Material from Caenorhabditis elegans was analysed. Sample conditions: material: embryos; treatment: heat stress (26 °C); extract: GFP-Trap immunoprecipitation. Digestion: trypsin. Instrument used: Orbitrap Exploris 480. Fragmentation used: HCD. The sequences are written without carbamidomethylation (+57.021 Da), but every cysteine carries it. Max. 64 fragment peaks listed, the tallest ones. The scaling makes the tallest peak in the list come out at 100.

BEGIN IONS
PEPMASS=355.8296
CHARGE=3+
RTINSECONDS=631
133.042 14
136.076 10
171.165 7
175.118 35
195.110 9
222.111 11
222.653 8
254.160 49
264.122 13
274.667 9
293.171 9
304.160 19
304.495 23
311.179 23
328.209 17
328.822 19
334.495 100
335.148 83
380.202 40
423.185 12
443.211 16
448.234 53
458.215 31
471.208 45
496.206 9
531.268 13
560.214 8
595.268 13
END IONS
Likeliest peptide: RPGCM[Oxidation]LCR
Match probability: 0.99
Modified residues: oxidation on M5 | Elemental formula: C40H72N16O12S3 | Theoretical neutral mass: 1064.4678 Da | Error: -0.8 ppm | Cleavages seen: 6 of 7 | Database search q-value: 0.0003 | Species: Caenorhabditis elegans
Ion assignments: 175.118 is y1, 335.148 is y2, 448.234 is y3, 595.268 is y4, 254.160 is b2, 311.179 is b3, 471.208 is b4, 531.268 is y4-CH4SO, 293.171 is b3-H2O, 334.495 is precursor-CH4SO+++, 133.042 is immonium C(cam)